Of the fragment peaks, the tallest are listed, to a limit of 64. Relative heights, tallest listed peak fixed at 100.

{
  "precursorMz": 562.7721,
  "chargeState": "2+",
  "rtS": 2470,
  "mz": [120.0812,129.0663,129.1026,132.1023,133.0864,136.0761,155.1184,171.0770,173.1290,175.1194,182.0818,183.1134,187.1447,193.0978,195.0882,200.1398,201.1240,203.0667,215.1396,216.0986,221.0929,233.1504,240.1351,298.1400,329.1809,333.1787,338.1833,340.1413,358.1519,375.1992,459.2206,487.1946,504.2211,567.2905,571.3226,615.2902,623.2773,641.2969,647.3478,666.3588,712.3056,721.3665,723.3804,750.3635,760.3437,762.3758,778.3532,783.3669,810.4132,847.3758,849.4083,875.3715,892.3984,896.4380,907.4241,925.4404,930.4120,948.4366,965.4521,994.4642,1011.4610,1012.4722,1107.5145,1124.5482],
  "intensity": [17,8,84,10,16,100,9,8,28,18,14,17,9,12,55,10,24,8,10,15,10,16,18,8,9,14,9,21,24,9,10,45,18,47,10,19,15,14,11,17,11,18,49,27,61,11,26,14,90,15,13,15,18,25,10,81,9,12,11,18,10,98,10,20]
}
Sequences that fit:
  HGYEKYNTI	0.99
Chemical formula: C51H73N13O16; Precursor error: -0.2 ppm; Matched intensity: 31%; Bonds covered: 7 of 8; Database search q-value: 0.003; Taxon: Homo sapiens; Measured neutral mass: 1123.530 Da; Residues the ladder does not order: H1-G2
Fragment matches: y1 at 132.10; y2 at 233.15; b2 at 195.09; b3 at 358.15; b4 at 487.19; b5 at 615.29; b6 at 778.35; b7 at 892.40; y2-H2O at 215.14; y3-H2O at 329.18; y6-NH3 at 750.36; y6-H2O++ at 375.20; b3-H2O at 340.14; b6-H2O at 760.34; b7-NH3 at 875.37; Imm-Y at 136.08

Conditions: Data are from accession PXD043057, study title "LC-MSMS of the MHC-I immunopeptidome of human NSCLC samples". Sample species: Homo sapiens. Experimental condition: material: lung tumor tissue; clinical group: non-small cell lung carcinoma; extract: MHC class I immunoprecipitation (W6/32), eluted peptides. Peptides analyzed as is, no protease digest. What were the spectra measured on? orbitrap.